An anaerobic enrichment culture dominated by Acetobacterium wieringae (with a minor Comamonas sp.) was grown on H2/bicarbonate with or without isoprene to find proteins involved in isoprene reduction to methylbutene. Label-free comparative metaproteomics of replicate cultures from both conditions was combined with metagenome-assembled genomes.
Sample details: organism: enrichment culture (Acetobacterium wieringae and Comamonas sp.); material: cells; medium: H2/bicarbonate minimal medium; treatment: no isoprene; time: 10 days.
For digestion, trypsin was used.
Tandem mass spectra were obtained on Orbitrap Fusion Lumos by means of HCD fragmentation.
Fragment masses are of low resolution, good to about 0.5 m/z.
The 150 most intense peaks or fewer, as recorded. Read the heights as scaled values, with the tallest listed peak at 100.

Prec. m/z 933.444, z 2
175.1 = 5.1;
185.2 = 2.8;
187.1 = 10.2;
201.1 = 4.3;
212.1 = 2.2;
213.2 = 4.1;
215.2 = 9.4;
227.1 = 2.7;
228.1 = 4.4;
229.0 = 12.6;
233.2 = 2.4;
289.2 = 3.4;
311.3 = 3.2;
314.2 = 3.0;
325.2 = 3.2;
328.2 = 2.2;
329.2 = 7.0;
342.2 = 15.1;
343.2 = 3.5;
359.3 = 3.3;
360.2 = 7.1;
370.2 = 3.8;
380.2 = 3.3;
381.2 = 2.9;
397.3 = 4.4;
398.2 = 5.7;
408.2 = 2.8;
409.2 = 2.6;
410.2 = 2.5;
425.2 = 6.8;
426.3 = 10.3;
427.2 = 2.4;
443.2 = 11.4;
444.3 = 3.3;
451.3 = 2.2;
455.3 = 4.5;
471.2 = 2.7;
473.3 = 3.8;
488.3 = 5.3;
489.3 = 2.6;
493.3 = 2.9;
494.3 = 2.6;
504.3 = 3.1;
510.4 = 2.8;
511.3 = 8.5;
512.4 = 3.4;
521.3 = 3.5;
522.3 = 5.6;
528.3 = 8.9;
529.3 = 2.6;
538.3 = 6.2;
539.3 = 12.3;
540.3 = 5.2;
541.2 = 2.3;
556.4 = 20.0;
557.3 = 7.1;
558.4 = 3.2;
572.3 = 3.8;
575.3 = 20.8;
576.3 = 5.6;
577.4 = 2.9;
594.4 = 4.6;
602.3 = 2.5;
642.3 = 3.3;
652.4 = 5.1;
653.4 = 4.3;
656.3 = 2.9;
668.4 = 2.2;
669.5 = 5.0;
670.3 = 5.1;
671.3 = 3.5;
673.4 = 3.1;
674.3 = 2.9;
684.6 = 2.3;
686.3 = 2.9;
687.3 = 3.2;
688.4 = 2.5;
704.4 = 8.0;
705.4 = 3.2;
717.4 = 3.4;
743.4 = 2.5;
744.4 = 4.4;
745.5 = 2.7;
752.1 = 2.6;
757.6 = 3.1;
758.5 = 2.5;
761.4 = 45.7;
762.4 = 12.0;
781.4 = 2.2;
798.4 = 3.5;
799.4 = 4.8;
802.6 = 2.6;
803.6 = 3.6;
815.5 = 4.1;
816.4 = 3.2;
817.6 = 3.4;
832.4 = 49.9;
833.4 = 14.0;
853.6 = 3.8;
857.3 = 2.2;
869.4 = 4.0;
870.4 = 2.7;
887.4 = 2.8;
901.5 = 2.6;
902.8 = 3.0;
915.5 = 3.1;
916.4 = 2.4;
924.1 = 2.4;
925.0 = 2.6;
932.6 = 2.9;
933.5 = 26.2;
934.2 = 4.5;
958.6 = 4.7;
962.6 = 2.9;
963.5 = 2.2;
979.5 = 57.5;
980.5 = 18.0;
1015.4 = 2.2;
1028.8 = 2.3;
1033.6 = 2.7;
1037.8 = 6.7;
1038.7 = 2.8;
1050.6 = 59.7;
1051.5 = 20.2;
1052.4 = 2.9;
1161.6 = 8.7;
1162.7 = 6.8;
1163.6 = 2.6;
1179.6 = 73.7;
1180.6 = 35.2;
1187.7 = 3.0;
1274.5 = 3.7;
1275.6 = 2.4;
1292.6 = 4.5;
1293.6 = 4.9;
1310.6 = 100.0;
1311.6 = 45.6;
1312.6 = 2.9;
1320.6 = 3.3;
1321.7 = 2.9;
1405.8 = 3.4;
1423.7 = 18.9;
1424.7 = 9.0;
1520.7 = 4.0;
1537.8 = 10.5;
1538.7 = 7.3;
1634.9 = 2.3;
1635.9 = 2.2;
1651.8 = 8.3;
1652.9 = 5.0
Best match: TLNNLMEAFAGESQANR (firm, 99%)
Modified residues: none; Calculated monoisotopic mass: 1864.8738 Da; Backbone bonds with an ion: 14 of 16; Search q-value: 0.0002; Measured neutral mass: 1864.873 Da
Peak assignments: 289.2 y2, 360.2 y3, 488.3 y4, 575.3 y5, 704.4 y6, 761.4 y7, 832.4 y8, 979.5 y9, 1050.6 y10, 1179.6 y11, 1310.6 y12, 1423.7 y13, 1537.8 y14, 1651.8 y15, 215.2 b2, 329.2 b3, 443.2 b4, 556.4 b5, 887.4 b8, 342.2 y3-H2O, 471.2 y4-NH3, 686.3 y6-H2O, 743.4 y7-H2O, 744.4 y7-NH3, 1161.6 y11-H2O, 1292.6 y12-H2O, 1293.6 y12-NH3, 1405.8 y13-H2O, 1520.7 y14-NH3, 311.3 b3-H2O, 425.2 b4-H2O, 426.3 b4-NH3, 538.3 b5-H2O, 539.3 b5-NH3, 669.5 b6-H2O, 670.3 b6-NH3, 798.4 b7-H2O, 799.4 b7-NH3, 869.4 b8-H2O, 187.1 a2, 528.3 a5, 427.2 b4-NH3 iso1, 444.3 b4 iso1, 540.3 b5-NH3 iso1, 576.3 y5 iso1, 705.4 y6 iso1, 745.5 y7-NH3 iso1, 762.4 y7 iso1, 833.4 y8 iso1, 980.5 y9 iso1, 1051.5 y10 iso1, 1180.6 y11 iso1, 1311.6 y12 iso1, 1424.7 y13 iso1, 1538.7 y14 iso1, 1652.9 y15 iso1